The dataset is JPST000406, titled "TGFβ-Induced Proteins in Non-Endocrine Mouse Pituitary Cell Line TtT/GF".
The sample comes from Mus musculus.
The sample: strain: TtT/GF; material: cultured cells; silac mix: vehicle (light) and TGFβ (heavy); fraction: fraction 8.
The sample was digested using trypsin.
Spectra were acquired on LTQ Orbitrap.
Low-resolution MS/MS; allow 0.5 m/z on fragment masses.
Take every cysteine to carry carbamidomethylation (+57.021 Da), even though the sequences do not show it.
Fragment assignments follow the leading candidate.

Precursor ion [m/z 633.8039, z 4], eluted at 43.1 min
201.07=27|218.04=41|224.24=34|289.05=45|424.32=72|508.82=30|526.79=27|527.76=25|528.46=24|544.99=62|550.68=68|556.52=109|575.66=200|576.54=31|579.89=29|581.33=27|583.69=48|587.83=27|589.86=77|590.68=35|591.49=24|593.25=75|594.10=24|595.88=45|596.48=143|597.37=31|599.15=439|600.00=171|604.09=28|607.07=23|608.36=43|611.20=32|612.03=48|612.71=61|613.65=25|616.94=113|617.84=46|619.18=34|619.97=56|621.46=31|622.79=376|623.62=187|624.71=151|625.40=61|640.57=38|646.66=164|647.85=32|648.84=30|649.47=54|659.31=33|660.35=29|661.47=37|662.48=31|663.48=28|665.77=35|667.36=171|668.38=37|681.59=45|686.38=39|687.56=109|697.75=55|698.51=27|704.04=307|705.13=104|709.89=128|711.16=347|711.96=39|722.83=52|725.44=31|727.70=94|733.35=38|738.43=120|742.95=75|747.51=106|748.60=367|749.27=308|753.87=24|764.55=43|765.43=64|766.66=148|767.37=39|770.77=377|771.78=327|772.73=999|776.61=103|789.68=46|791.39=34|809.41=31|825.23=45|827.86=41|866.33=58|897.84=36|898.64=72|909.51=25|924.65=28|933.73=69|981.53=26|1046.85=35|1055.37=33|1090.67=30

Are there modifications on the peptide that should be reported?
Yes, the peptide carries a heavy SILAC label on K25.

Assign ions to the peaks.
224.24 [y(2)] | 424.32 [y(4)] | 596.48 [y(6)] | 667.36 [y(7)] | 738.43 [y(8)] | 809.41 [y(9)] | 981.53 [y(11)] | 687.56 [y(20)+++] | 711.16 [y(21)+++] | 772.73 [y(23)+++] | 218.04 [b(2)] | 289.05 [b(3)] | 725.44 [b(7)] | 776.61 [b(14)++] | 556.52 [b(15)+++] | 575.66 [b(16)+++] | 599.15 [b(17)+++] | 622.79 [b(18)+++] | 646.66 [b(19)+++] | 704.04 [b(21)+++] | 727.70 [b(22)+++] | 770.77 [b(23)+++] | 597.37 [y(6) 13C] | 668.38 [y(7) 13C]

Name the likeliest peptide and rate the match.
* GCALADHLLHTQPHDGAAAGDAEAK[+6.0201] (confidence 99%)

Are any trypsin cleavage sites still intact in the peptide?
No missed sites.

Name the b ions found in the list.
b2, b3, b7, b14, b15, b16, b17, b18, b19, b21, b22 and b23.

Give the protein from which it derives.
Tripeptidyl-peptidase 2 (Tpp2, Q64514), residues 1141 to 1165.